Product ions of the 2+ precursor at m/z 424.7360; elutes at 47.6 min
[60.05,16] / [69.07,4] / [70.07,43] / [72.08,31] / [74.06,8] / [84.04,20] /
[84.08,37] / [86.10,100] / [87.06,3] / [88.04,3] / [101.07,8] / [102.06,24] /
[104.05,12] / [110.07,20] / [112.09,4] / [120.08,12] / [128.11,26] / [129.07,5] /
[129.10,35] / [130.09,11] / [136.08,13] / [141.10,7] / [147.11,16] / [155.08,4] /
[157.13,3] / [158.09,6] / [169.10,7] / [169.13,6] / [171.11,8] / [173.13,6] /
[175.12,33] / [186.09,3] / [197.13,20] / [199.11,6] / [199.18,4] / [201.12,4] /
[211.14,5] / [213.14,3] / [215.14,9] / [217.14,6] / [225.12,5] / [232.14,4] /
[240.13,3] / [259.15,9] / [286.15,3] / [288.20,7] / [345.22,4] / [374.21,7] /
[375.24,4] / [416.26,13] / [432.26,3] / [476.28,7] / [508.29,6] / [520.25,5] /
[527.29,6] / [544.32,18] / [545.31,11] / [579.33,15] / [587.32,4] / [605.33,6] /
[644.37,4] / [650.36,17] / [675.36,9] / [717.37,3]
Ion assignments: 70.07 immonium P, 74.06 a1, 86.10 immonium L/I, 112.09 immonium R-NH3, 136.08 immonium Y, 158.09 y1-NH3, 171.11 a2, 175.12 y1, 199.11 b2, 232.14 y2, 240.13 internal PAA, 345.22 y3, 374.21 y7(2+), 508.29 y4, 579.33 y5, 650.36 y6
Matches:
- TPAAYIGR: high
Modified residues: none; Elemental formula: C38H61N11O11; Theoretical neutral mass: 847.4552 Da; Precursor mass error: +2.6 ppm; Share of listed intensity explained: 36%; Cleavages seen: 7 of 7; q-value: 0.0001; Source protein: Huntingtin-associated protein 1 (Hap1, O35668); Residues: 104-111

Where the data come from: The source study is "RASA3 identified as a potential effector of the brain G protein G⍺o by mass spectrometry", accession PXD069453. Organism of origin: Mus musculus. Sample details: material: whole brain lysate immunoprecipitate; treatment: anti-Gαo IP, GTPγS; dose: 100 µM nucleotide; extract: gel plug in-gel tryptic digest. Proteins were subjected to digestion with trypsin. Instrument: Q Exactive Plus (fragmentation by HCD).